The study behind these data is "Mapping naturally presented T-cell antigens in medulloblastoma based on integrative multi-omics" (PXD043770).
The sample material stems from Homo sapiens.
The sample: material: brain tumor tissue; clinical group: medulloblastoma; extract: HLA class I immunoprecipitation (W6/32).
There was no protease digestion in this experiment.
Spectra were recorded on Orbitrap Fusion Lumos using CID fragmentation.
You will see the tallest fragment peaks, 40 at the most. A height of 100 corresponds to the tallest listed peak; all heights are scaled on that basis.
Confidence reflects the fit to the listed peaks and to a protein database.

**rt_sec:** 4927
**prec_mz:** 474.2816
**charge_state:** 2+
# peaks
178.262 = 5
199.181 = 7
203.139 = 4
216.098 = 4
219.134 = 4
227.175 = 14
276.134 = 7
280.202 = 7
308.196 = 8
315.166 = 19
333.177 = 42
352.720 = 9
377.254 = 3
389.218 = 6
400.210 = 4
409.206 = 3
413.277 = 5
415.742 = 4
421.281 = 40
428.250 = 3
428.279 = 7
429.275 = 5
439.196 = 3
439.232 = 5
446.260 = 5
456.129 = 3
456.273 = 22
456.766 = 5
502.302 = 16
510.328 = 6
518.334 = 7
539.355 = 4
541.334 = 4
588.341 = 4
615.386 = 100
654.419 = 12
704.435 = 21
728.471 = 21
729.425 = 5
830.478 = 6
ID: FQILLNTV (95%)
Modified residues: none
Elemental formula: C45H74N10O12
Theoretical neutral mass: 946.5488 Da
Precursor mass error: -0.1 ppm
Matched intensity: 55%
Source protein: Protein diaphanous homolog 1 (DIAPH1, O60610)
Residues: 394-401
Protein's organism: Homo sapiens
Observed mass: 946.549 Da
Stretches of unproven order: F1-Q2
Identified fragments: 615.386 -> b5, 333.177 -> y3, 315.166 -> y3-H2O, 502.302 -> b4, 227.175 -> internal IL, 654.419 -> y6-H2O, 199.181 -> internal IL-CO, 276.134 -> b2, 389.218 -> b3, 830.478 -> b7, 446.260 -> y4, 729.425 -> b6, 216.098 -> internal NT, 219.134 -> y2, 541.334 -> y5-H2O, 428.250 -> y4-H2O